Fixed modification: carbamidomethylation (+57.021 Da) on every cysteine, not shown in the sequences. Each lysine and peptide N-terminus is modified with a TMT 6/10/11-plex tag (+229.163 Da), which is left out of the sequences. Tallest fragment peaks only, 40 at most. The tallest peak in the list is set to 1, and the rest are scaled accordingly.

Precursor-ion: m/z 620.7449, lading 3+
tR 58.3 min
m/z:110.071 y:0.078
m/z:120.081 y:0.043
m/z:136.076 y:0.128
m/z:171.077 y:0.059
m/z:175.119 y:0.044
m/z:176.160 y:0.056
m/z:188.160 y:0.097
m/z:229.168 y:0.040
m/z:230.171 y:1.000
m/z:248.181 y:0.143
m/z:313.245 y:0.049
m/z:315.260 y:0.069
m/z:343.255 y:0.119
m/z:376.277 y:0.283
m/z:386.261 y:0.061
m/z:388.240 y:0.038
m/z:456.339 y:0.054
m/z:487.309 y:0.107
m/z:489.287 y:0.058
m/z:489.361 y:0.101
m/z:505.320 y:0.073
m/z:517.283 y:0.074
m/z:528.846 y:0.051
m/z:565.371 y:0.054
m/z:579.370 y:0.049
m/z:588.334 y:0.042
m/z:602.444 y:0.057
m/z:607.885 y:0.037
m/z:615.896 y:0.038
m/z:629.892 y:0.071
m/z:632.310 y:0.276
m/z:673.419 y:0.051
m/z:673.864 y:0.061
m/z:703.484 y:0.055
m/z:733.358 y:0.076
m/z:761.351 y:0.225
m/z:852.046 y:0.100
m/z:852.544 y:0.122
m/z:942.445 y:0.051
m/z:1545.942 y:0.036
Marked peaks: 376.277 -> y_1 +K | 489.361 -> y_2 +L | 602.444 -> y_3 +L | 343.255 -> b_1 +L | 456.339 -> b_2 +L | 528.846 -> b_5++ +KEN | 579.370 -> b_6++ +T | 629.892 -> b_7++ +T | 315.260 -> a_1 | 230.171 -> whole tag
Match: LLKENTTLLK (0.99)
Modifications: only the fixed ones; Elemental formula: C77[13C]12H157N16[15N]3O22; Theoretical neutral mass: 1859.2064 Da; Cleavages seen: 7 of 9; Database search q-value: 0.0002; Taxon: Homo sapiens; Measured neutral mass: 1859.213 Da

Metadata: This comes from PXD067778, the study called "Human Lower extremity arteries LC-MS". The sample was obtained from Homo sapiens. The study screens proteins in lower extremity arteries from patients with type 2 diabetes and from non-diabetic controls to find therapeutic targets for diabetic vascular complications. Three diabetic and three control artery samples, obtained at amputation, were labelled with a 6-plex TMT and measured together in repeated injections. Conditions of this sample: material: lower extremity artery. Proteolysis was carried out with trypsin. Setup: TripleTOF 5600, HCD.